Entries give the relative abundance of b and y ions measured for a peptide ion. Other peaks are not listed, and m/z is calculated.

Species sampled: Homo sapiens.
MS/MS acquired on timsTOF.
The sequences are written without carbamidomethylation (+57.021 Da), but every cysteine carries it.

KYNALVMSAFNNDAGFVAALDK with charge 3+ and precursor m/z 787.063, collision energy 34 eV
1239.619 (31) (b11)
1234.606 (13) (y12)
1125.576 (13) (b10)
1120.563 (19) (y11)
1006.520 (24) (y10)
978.508 (7) (b9)
907.471 (44) (b8)
891.493 (70) (y9)
885.430 (48) (y17^2)
820.456 (55) (y8)
820.439 (23) (b7)
734.848 (100) (b13^2)
689.398 (40) (b6)
677.335 (19) (b12^2)
616.366 (36) (y6)
590.330 (54) (b5)
563.292 (46) (b10^2)
517.298 (52) (y5)
489.758 (38) (b9^2)
477.246 (31) (b4)
446.261 (25) (y4)
446.250 (35) (y9^2)
375.224 (25) (y3)
345.203 (33) (b6^2)

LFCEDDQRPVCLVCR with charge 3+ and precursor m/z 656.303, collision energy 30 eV
927.408 (38) (y14^2)
903.454 (22) (y7)
853.874 (100) (y13^2)
806.401 (65) (y6)
780.287 (26) (b6)
773.859 (46) (y12^2)
767.345 (79) (b12^2)
709.337 (47) (y11^2)
707.333 (12) (y5)
665.260 (54) (b5)
651.824 (24) (y10^2)
630.788 (44) (b10^2)
594.310 (43) (y9^2)
532.727 (35) (b8^2)
530.281 (47) (y8^2)
434.218 (35) (y3)
421.190 (5) (b3)
261.160 (30) (b2)

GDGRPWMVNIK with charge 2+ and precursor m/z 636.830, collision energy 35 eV
1126.546 (57) (b10)
1043.582 (100) (y8)
1013.462 (34) (b9)
899.419 (51) (b8)
887.481 (44) (y7)
800.351 (80) (b7)
669.310 (87) (b6)
483.231 (68) (b5)
386.178 (46) (b4)
374.240 (53) (y3)

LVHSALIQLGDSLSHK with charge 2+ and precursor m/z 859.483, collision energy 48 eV
1434.795 (34) (b14)
1368.748 (8) (y13)
1281.716 (16) (y12)
1210.679 (37) (y11)
1147.647 (80) (b11)
1097.595 (35) (y10)
1032.620 (35) (b10)
984.511 (40) (y9)
862.515 (73) (b8)
856.452 (45) (y8)
743.368 (43) (y7)
734.456 (100) (b7)
686.347 (57) (y6)
621.372 (55) (b6)
571.320 (34) (y5)
508.288 (66) (b5)
484.288 (43) (y4)
437.251 (46) (b4)
371.204 (81) (y3)
350.219 (57) (b3)

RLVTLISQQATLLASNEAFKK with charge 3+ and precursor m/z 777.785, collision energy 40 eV
1324.795 (20) (b12)
1221.684 (4) (y11)
1211.711 (15) (b11)
1120.636 (18) (y10)
1110.663 (25) (b10)
1039.626 (34) (b9)
1007.552 (15) (y9)
911.567 (28) (b8)
894.468 (53) (y8)
823.431 (46) (y7)
818.439 (30) (y15^2)
798.478 (17) (b15^2)
783.509 (4) (b7)
736.399 (27) (y6)
696.477 (29) (b6)
622.356 (30) (y5)
611.346 (28) (y11^2)
606.359 (32) (b11^2)
583.393 (67) (b5)
560.822 (43) (y10^2)
555.835 (34) (b10^2)
520.317 (100) (b9^2)
504.280 (37) (y9^2)
493.313 (33) (y4)
470.309 (28) (b4)
422.276 (45) (y3)
412.219 (19) (y7^2)
392.258 (42) (b7^2)
369.261 (28) (b3)

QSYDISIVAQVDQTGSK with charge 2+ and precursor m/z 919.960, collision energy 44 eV
1232.648 (35) (y12)
1145.616 (30) (y11)
1032.532 (31) (y10)
977.494 (28) (b9)
933.464 (66) (y9)
906.457 (41) (b8)
862.427 (49) (y8)
807.388 (48) (b7)
734.368 (9) (y7)
694.304 (11) (b6)
607.272 (100) (b5)
520.273 (36) (y5)
494.188 (86) (b4)
392.214 (54) (y4)